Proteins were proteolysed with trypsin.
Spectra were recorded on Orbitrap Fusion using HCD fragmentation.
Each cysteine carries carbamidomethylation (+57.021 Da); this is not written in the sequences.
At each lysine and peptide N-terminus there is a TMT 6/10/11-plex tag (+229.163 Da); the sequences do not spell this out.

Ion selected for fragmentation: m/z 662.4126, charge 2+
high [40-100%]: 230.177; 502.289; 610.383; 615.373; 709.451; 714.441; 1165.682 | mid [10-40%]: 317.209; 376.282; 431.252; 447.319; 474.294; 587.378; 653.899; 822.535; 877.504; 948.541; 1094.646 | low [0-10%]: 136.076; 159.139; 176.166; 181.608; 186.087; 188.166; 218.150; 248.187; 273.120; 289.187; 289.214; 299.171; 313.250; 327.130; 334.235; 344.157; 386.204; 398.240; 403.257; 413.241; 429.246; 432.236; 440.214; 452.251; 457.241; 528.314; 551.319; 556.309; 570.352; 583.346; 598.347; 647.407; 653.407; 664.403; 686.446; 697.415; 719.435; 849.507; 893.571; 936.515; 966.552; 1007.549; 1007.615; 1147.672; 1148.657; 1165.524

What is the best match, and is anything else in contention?
SNAIVYAK, almost certain

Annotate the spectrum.
136.076 = immonium Y; 186.087 = int(NA); 289.214 = a1; 299.171 = int(NAI); 317.209 = b1; 376.282 = y1; 398.240 = int(NAIV); 403.257 = a2; 413.241 = b2-H2O; 431.252 = b2; 447.319 = y2; 474.294 = a3; 502.289 = b3; 587.378 = a4; 598.347 = b4-NH3; 610.383 = y3; 615.373 = b4; 653.407 = precursor-H2O++; 653.899 = precursor-NH3++; 686.446 = a5; 697.415 = b5-NH3; 709.451 = y4; 714.441 = b5; 822.535 = y5; 849.507 = a6; 877.504 = b6; 893.571 = y6; 948.541 = b7; 1007.615 = y7

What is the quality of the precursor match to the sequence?
m/z (calc) = 662.4055; error = +10.8 ppm.

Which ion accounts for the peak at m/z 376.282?
The ion y1 gives the peak at m/z 376.282; it corresponds to the last residue (K), charge 1+.

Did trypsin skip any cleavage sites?
It has none.

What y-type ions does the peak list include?
y1, y2, y3, y4, y5, y6 and y7.